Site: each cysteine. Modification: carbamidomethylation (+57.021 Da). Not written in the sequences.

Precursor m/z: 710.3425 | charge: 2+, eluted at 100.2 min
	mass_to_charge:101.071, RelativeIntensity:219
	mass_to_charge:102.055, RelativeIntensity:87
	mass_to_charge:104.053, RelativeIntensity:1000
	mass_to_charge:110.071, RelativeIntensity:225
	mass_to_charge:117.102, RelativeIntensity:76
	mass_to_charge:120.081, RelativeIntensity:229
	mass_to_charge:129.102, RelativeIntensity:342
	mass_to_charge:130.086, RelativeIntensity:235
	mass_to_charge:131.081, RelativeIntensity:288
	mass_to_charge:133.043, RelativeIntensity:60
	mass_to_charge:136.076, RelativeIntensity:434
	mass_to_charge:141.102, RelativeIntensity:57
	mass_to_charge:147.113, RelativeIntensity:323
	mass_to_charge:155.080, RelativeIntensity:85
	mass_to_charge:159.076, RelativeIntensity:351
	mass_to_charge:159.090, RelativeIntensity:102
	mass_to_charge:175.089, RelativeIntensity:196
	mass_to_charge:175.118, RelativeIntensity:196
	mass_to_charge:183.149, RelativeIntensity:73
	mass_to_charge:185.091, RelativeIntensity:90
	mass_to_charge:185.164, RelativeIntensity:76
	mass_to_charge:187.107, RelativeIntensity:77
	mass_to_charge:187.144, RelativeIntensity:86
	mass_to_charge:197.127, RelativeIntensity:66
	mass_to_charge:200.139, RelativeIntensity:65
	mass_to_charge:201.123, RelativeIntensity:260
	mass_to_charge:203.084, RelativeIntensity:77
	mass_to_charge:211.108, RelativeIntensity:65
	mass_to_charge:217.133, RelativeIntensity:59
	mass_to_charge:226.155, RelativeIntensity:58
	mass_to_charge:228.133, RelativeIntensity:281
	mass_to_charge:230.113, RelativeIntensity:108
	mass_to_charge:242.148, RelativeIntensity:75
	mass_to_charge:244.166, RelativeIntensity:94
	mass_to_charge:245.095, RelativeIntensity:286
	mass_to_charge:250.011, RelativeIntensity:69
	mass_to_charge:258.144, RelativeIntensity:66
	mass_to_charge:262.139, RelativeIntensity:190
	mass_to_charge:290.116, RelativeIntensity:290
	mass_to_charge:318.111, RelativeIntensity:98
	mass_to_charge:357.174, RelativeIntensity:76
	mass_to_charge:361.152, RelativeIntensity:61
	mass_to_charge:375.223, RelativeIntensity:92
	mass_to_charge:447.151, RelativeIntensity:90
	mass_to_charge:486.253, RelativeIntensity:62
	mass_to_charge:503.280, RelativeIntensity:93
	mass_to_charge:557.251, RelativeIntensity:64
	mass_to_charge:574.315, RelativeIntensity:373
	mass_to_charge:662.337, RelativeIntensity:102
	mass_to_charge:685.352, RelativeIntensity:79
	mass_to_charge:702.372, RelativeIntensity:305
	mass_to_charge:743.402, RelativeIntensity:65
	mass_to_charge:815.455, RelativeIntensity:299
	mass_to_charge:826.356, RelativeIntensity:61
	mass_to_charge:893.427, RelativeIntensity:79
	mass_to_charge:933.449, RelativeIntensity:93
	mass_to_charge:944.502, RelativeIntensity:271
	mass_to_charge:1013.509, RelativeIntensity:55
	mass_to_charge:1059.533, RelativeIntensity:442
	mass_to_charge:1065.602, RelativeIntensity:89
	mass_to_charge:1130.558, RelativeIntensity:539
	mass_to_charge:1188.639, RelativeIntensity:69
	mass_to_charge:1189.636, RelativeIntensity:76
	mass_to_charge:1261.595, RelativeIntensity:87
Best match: SAMADEIQAQLDK
Conf.: confident, 99%
Lower-ranked matches: none
Modified residues: none; Molecular formula: C58H98N16O23S; Monoisotopic mass: 1418.6711 Da; Mass error: -0.5 ppm; Intensity explained: 62%; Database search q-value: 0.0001; Species: Mus musculus; Measured neutral mass: 1418.670 Da
Explained peaks: 101.07: imm. Q; 102.06: imm. E; 104.05: imm. M; 129.10: y1-H2O; 130.09: y1-NH3; 131.08: a2; 147.11: y1; 159.08: b2; 175.09: int AM-CO; 203.08: int AM; 242.15: int IQ; 262.14: y2; 290.12: b3; 318.11: int MAD; 357.17: int QLD; 361.15: b4; 375.22: y3; 447.15: int MADE; 486.25: y4-NH3; 503.28: y4; 574.32: y5; 685.35: y6-NH3; 702.37: y6; 815.46: y7; 944.50: y8; 1059.53: y9; 1130.56: y10; 1261.60: y11

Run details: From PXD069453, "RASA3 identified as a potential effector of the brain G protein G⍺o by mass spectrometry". The sample was obtained from Mus musculus. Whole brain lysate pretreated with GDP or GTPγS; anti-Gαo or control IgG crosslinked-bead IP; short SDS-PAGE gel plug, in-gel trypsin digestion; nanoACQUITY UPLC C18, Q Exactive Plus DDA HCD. Recorded for this sample: material: whole brain lysate immunoprecipitate; treatment: anti-Gαo IP, GTPγS; dose: 100 µM nucleotide; extract: gel plug in-gel tryptic digest. The enzyme used for digestion was trypsin. Instrument: Q Exactive Plus, HCD.